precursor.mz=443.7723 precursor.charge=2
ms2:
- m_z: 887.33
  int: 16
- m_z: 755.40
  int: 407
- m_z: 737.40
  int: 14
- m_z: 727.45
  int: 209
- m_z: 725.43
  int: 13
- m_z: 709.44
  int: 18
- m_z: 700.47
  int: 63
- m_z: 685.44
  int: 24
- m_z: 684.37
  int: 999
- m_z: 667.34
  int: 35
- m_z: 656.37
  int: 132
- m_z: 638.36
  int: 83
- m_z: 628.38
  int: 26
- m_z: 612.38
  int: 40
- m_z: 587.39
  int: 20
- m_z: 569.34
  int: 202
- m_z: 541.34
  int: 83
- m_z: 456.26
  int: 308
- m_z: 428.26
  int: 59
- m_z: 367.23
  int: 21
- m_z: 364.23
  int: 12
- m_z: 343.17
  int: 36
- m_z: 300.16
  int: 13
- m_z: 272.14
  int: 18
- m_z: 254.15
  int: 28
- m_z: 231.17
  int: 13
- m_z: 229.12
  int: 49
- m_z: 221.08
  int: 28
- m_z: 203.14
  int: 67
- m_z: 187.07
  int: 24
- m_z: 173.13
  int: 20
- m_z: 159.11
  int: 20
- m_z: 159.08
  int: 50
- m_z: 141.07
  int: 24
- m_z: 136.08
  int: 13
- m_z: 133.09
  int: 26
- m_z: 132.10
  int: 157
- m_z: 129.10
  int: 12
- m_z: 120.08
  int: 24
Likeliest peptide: GELRISVL
Chance of being right: 99%
Modified residues: none
Chemical formula: C39H71N11O12
Theoretical neutral mass: 885.5284 Da
Precursor mass error: +1.9 ppm
Share of listed intensity explained: 36%
Backbone bonds with an ion: 6 of 7
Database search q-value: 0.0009
Source protein: Cleavage and polyadenylation specificity factor subunit 1 (CPSF1, Q10570)
Protein positions: 994-1001
Organism: Homo sapiens
Precursor neutral mass: 885.530 Da
Assignments:
456.26: b4
569.34: b5
132.10: y1
656.37: b6
541.34: a5
638.36: b6-H2O
700.47: y6
428.26: a4
159.08: a2
628.38: a6
187.07: b2
587.39: y5
300.16: b3
231.17: y2

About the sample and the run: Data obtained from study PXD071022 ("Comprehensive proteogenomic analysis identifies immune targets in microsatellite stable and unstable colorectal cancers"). Sample: Homo sapiens. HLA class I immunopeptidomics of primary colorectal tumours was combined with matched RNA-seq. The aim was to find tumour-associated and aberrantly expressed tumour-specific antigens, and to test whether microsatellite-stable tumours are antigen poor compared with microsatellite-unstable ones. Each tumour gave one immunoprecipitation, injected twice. Sample details: material: primary tumor tissue (large intestine); clinical group: colorectal adenocarcinoma; extract: HLA class I peptides (W6/32 immunoprecipitation). Undigested sample; no protease applied. Instrument | Orbitrap Ascend.